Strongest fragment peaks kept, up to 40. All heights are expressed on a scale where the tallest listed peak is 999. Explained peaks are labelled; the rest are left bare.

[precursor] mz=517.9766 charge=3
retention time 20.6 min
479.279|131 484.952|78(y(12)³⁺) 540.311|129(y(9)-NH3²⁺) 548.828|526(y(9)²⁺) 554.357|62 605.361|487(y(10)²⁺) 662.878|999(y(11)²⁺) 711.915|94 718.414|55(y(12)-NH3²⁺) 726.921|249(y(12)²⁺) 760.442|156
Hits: {"VKDLPGVRYHIVR": 0.90}
Elemental formula: C71H118N22O17
Calculated monoisotopic mass: 1550.9045 Da
Explained intensity: 85%
Bond coverage: 4 of 12
Precursor neutral mass: 1550.908 Da
Residues whose order the peaks leave open: P5-R13

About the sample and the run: Organism: Arabidopsis thaliana. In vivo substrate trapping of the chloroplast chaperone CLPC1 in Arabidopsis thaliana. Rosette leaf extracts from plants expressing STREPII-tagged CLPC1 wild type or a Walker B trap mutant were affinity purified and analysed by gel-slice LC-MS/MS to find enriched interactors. Experimental condition: material: rosette leaf, StrepTactin affinity eluate. The proteins underwent trypsin digestion. Instrument = Q Exactive.